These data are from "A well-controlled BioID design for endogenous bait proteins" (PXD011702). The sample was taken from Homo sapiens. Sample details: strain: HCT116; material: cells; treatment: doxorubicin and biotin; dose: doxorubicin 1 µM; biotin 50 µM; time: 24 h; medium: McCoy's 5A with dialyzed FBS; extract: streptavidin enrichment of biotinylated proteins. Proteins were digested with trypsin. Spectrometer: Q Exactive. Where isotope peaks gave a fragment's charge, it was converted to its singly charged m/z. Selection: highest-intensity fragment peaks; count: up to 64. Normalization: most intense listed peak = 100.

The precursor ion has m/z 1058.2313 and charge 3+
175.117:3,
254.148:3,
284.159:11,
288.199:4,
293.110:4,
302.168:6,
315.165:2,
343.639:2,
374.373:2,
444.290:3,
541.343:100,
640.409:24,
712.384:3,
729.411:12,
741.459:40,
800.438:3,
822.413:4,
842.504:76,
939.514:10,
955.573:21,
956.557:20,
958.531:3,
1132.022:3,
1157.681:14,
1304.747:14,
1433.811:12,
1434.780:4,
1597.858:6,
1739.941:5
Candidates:
1. STLLSNLAGVYSEVAAYEFTTLTTVPGVIR, highly likely, 90%
Mods: none
Chemical formula: C144H230N34O46
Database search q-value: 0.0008
Protein: Developmentally-regulated GTP-binding protein 1 (DRG1, Q9Y295)
Species: Homo sapiens
Measured neutral mass: 3171.672 Da
Matched peaks:
175.117:3 <y1>,
254.148:3 <int. VPG>,
284.159:11 <b3-H2O>,
288.199:4 <y2>,
293.110:4 <int. YE>,
302.168:6 <b3>,
315.165:2 <int. LSN>,
343.639:2 <none>,
374.373:2 <none>,
444.290:3 <y4>,
541.343:100 <y5>,
640.409:24 <y6>,
712.384:3 <b7-NH3>,
729.411:12 <b7>,
741.459:40 <y7>,
800.438:3 <b8>,
822.413:4 <none>,
842.504:76 <y8>,
939.514:10 <b10-NH3>,
955.573:21 <y9>,
956.557:20 <none>,
958.531:3 <none>,
1132.022:3 <none>,
1157.681:14 <y11>,
1304.747:14 <y12>,
1433.811:12 <none>,
1434.780:4 <none>,
1597.858:6 <none>,
1739.941:5 <none>